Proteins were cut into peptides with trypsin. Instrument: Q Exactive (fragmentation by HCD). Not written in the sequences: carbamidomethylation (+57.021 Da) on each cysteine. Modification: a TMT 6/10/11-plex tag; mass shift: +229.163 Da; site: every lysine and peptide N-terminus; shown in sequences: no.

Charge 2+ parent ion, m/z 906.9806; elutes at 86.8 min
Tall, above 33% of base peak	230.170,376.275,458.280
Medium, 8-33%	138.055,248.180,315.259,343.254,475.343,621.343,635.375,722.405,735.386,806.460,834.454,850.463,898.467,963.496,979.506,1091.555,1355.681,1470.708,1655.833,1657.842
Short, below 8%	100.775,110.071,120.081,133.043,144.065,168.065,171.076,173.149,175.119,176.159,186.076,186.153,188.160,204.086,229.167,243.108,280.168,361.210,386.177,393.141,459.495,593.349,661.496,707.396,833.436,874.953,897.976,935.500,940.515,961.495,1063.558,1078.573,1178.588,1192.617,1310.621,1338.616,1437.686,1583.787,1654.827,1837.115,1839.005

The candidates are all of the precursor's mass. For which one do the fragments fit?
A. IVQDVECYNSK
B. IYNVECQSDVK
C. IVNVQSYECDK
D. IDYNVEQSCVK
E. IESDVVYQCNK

Best fit: D
Per candidate, the matched b and y ions number 4 for A, 6 for B, 4 for C, 20 for D and 4 for E.

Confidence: very high, 99%
Peak assignments:
230.170  whole tag
458.280  b2
376.275  y1
735.386  b4
343.254  b1
722.405  y4
963.496  b6
315.259  a1
979.506  y6
834.454  b5
621.343  b3
1355.681  y9
850.463  y5
475.343  y2
635.375  y3
1470.708  y10
1091.555  b7
898.467  prec-NH3 2+
806.460  a5
1078.573  y7
1338.616  b9
1192.617  y8
707.396  a4
1178.588  b8
833.436  y5-NH3
1437.686  b10
593.349  a3
897.976  prec-H2O 2+
133.043  imm(C(cam))
1310.621  a9
393.141  internal DYN
935.500  a6
1063.558  a7
961.495  y6-H2O